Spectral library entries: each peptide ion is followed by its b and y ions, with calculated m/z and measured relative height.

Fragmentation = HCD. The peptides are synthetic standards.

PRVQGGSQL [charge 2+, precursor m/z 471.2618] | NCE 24
[810.422, 53] [b(8)]
[688.362, 4] [y(7)]
[682.363, 47] [b(7)]
[595.331, 26] [b(6)]
[589.294, 3] [y(6)]
[538.310, 10] [b(5)]
[481.288, 31] [b(4)]
[461.235, 8] [y(5)]
[405.714, 100] [b(8) 2+]
[353.230, 4] [b(3)]
[347.193, 4] [y(3)]
[341.685, 12] [b(7) 2+]
[298.169, 5] [b(6) 2+]
[260.160, 10] [y(2)]
[254.161, 9] [b(2)]
[132.102, 26] [y(1)]

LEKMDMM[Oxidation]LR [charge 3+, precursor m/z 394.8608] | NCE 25
[812.346, 89] [y(6)]
[748.337, 40] [b(6)]
[681.306, 50] [y(5)]
[617.296, 31] [b(5)]
[566.279, 28] [y(4)]
[535.246, 100] [y(8) 2+]
[502.269, 17] [b(4)]
[470.724, 82] [y(7) 2+]
[435.238, 49] [y(3)]
[374.672, 3] [b(6) 2+]
[309.152, 11] [b(5) 2+]
[288.203, 39] [y(2)]
[283.643, 6] [y(4) 2+]
[243.134, 15] [b(2)]
[218.123, 3] [y(3) 2+]
[175.119, 25] [y(1)]

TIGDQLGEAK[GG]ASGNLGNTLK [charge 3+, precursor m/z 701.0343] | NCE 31
[1586.850, 3] [y(15)]
[1473.766, 25] [y(14)]
[1416.744, 8] [y(13)]
[1287.702, 26] [y(12)]
[1216.664, 20] [y(11)]
[1000.524, 2] [y(19) 2+]
[974.527, 100] [y(10)]
[943.982, 51] [y(18) 2+]
[915.471, 7] [y(17) 2+]
[903.489, 85] [y(9)]
[857.958, 5] [y(16) 2+]
[816.457, 39] [y(8)]
[814.394, 7] [b(8)]
[793.928, 17] [y(15) 2+]
[785.397, 3] [b(15) 2+]
[759.436, 11] [y(7)]
[737.386, 20] [y(14) 2+]
[708.876, 3] [y(13) 2+]
[685.352, 5] [b(7)]
[645.393, 15] [y(6)]
[644.354, 13] [y(12) 2+]
[628.330, 4] [b(6)]
[608.836, 13] [y(11) 2+]
[532.309, 34] [y(5)]
[515.246, 6] [b(5)]
[475.287, 6] [y(4)]
[387.187, 5] [b(4)]
[361.245, 8] [y(3)]
[272.160, 6] [b(3)]
[260.197, 8] [y(2)]
[215.139, 46] [b(2)]
[147.113, 10] [y(1)]

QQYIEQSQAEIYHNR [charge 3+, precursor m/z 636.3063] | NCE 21
[902.448, 5] [y(7)]
[831.411, 5] [y(6)]
[825.897, 40] [y(13) 2+]
[744.365, 35] [y(12) 2+]
[702.368, 5] [y(5)]
[687.823, 100] [y(11) 2+]
[623.302, 27] [y(10) 2+]
[589.284, 8] [y(4)]
[559.273, 18] [y(9) 2+]
[515.757, 2] [y(8) 2+]
[451.728, 2] [y(7) 2+]
[426.221, 5] [y(3)]
[257.124, 10] [b(2)]

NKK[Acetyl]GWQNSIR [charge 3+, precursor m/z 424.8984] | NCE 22
[860.437, 4] [y(7)]
[784.410, 3] [b(6)]
[656.352, 12] [b(5)]
[617.337, 35] [y(5)]
[579.823, 34] [y(9) 2+]
[515.775, 25] [y(8) 2+]
[493.246, 2] [b(8) 2+]
[489.278, 100] [y(4)]
[470.272, 10] [b(4)]
[449.730, 3] [b(7) 2+]
[413.251, 4] [b(3)]
[402.212, 3] [y(6) 2+]
[392.709, 14] [b(6) 2+]
[375.235, 27] [y(3)]
[328.679, 20] [b(5) 2+]
[309.172, 3] [y(5) 2+]
[288.203, 4] [y(2)]
[243.145, 7] [b(2)]
[175.119, 8] [y(1)]

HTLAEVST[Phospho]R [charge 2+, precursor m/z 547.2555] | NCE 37
[855.397, 5] [y(7)]
[742.313, 6] [y(6)]
[651.346, 4] [b(6)]
[552.278, 9] [b(5)]
[423.235, 5] [b(4)]
[352.198, 9] [b(3)]
[239.114, 100] [b(2)]
[175.119, 27] [y(1)]

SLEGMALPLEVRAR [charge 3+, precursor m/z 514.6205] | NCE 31
[840.505, 12] [y(7)]
[671.369, 100] [y(12) 2+]
[606.848, 68] [y(11) 2+]
[578.337, 11] [y(10) 2+]
[512.817, 23] [y(9) 2+]
[501.326, 3] [y(4)]
[477.298, 12] [y(8) 2+]
[420.756, 31] [y(7) 2+]
[387.187, 1] [b(4)]
[330.166, 2] [b(3)]
[251.166, 1] [y(4) 2+]
[201.123, 21] [b(2)]
[175.119, 3] [y(1)]

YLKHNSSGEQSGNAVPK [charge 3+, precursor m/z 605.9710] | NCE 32
[1144.538, 1] [b(10)]
[1073.522, 3] [y(11)]
[1016.480, 10] [b(9)]
[986.490, 6] [y(10)]
[929.469, 3] [y(9)]
[887.437, 4] [b(8)]
[830.416, 4] [b(7)]
[826.921, 3] [y(16) 2+]
[800.426, 13] [y(8)]
[786.874, 14] [b(15) 2+]
[770.379, 13] [y(15) 2+]
[743.383, 4] [b(6)]
[737.339, 37] [b(14) 2+]
[706.332, 8] [y(14) 2+]
[701.821, 26] [b(13) 2+]
[672.367, 33] [y(7)]
[656.352, 4] [b(5)]
[644.799, 1] [b(12) 2+]
[616.289, 5] [b(11) 2+]
[585.336, 14] [y(6)]
[572.773, 15] [b(10) 2+]
[542.309, 1] [b(4)]
[528.314, 1] [y(5)]
[508.743, 17] [b(9) 2+]
[444.222, 3] [b(8) 2+]
[415.711, 3] [b(7) 2+]
[414.271, 3] [y(4)]
[400.717, 1] [y(8) 2+]
[372.195, 5] [b(6) 2+]
[343.234, 4] [y(3)]
[328.679, 1] [b(5) 2+]
[277.155, 7] [b(2)]
[244.166, 100] [y(2)]
[147.113, 8] [y(1)]

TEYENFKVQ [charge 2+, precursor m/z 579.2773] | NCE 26
[1011.478, 15] [b(8)]
[927.457, 100] [y(7)]
[784.315, 4] [b(6)]
[764.394, 37] [y(6)]
[635.351, 45] [y(5)]
[523.203, 7] [b(4)]
[521.308, 14] [y(4)]
[464.232, 25] [y(7) 2+]
[394.161, 17] [b(3)]
[374.240, 16] [y(3)]
[246.145, 12] [y(2)]
[231.098, 97] [b(2)]
[147.076, 21] [y(1)]

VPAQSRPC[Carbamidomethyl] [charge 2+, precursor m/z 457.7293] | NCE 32
[815.383, 29] [y(7)]
[718.330, 88] [y(6)]
[647.293, 52] [y(5)]
[519.234, 26] [y(4)]
[432.202, 3] [y(3)]
[408.195, 100] [y(7) 2+]
[324.150, 1] [y(5) 2+]
[276.101, 10] [y(2)]
[268.166, 2] [b(3)]
[197.128, 9] [b(2)]
[179.048, 1] [y(1)]

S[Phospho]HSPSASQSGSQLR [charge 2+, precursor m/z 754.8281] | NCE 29
[1204.592, 30] [y(12)]
[1117.560, 100] [y(11)]
[1020.507, 6] [y(10)]
[933.475, 6] [y(9)]
[862.438, 15] [y(8)]
[775.406, 6] [y(7)]
[671.329, 4] [y(13) 2+]
[647.347, 7] [y(6)]
[647.219, 2] [b(6)]
[602.799, 9] [y(12) 2+]
[576.181, 1] [b(5)]
[560.315, 4] [y(5)]
[559.283, 7] [y(11) 2+]
[416.262, 1] [y(3)]
[392.097, 32] [b(3)]
[305.065, 32] [b(2)]
[175.119, 5] [y(1)]

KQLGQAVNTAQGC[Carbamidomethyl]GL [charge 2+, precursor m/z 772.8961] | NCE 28
[1356.669, 2] [b(13)]
[1288.631, 4] [y(13)]
[1196.638, 28] [b(12)]
[1175.547, 7] [y(12)]
[1139.617, 75] [b(11)]
[1118.526, 2] [y(11)]
[1011.558, 75] [b(10)]
[990.467, 6] [y(10)]
[940.521, 30] [b(9)]
[919.430, 9] [y(9)]
[839.473, 35] [b(8)]
[820.362, 31] [y(8)]
[725.430, 100] [b(7)]
[706.319, 18] [y(7)]
[678.838, 13] [b(13) 2+]
[626.362, 41] [b(6)]
[605.271, 33] [y(6)]
[598.823, 34] [b(12) 2+]
[570.312, 16] [b(11) 2+]
[555.325, 36] [b(5)]
[534.234, 68] [y(5)]
[506.283, 9] [b(10) 2+]
[470.764, 16] [b(9) 2+]
[427.266, 9] [b(4)]
[420.240, 3] [b(8) 2+]
[406.175, 60] [y(4)]
[370.245, 28] [b(3)]
[349.154, 75] [y(3)]
[257.161, 10] [b(2)]
[189.123, 17] [y(2)]
[132.102, 4] [y(1)]

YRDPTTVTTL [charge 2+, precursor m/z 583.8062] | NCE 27
[1035.510, 18] [b(9)]
[934.463, 77] [b(8)]
[833.415, 100] [b(7)]
[734.347, 44] [b(6)]
[633.299, 12] [b(5)]
[518.259, 3] [b(9) 2+]
[467.735, 16] [b(8) 2+]
[435.199, 7] [b(3)]
[433.266, 1] [y(4)]
[417.211, 7] [b(7) 2+]
[367.677, 3] [b(6) 2+]
[334.197, 17] [y(3)]
[320.172, 4] [b(2)]
[233.150, 72] [y(2)]
[132.102, 15] [y(1)]

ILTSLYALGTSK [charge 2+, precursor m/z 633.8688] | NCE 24
[1153.646, 9] [y(11)]
[1040.562, 100] [y(10)]
[939.515, 26] [y(9)]
[875.524, 2] [b(8)]
[852.483, 13] [y(8)]
[762.440, 2] [b(7)]
[739.398, 48] [y(7)]
[691.403, 2] [b(6)]
[577.327, 8] [y(11) 2+]
[576.335, 17] [y(6)]
[528.339, 8] [b(5)]
[520.785, 12] [y(10) 2+]
[505.298, 8] [y(5)]
[415.255, 7] [b(4)]
[392.214, 14] [y(4)]
[335.193, 5] [y(3)]
[328.223, 14] [b(3)]
[234.145, 3] [y(2)]
[227.175, 60] [b(2)]
[147.113, 1] [y(1)]